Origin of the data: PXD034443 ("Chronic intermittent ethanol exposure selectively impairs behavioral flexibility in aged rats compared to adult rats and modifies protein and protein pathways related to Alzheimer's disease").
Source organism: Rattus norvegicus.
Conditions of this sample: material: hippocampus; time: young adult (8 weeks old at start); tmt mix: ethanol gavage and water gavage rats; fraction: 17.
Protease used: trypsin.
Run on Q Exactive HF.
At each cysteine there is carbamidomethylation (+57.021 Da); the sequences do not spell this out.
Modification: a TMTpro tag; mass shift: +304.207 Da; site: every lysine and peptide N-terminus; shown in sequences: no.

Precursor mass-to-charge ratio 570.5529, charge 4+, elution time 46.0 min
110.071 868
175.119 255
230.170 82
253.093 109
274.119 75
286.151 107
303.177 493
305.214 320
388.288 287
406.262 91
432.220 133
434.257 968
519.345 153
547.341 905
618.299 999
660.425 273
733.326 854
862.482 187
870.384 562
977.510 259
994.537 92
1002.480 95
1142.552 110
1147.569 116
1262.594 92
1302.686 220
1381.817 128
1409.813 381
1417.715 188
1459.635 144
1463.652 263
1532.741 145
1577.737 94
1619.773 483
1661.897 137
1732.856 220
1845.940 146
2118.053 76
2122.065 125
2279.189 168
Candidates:
1) EILSDDKHDWEQR (prob. 99%)
Modifications: only the fixed ones | Share of listed intensity explained: 86% | Backbone bonds with an ion: 12 of 12 | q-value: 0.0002 | Protein match: Cytoplasmic linker associated protein 1 (Clasp1, F1LNQ9) | Observed mass: 2278.182 Da | Order not shown by the fragments: none
Ions assigned:
mz,ion
618.30,y4
434.26,b1
547.34,b2
110.07,immonium H
733.33,y5
870.38,y6
303.18,y2
1619.77,y10
1409.81,b7
305.21,cleaved tag
660.43,b3
977.51,b6
175.12,y1
1302.69,y7
1732.86,y11
1417.72,y8
862.48,b5
2279.19,precursor
519.35,a2
1845.94,y12
1532.74,y9
1661.90,b9
432.22,y3
1381.82,a7
253.09,HD internal
286.15,y2-NH3
406.26,a1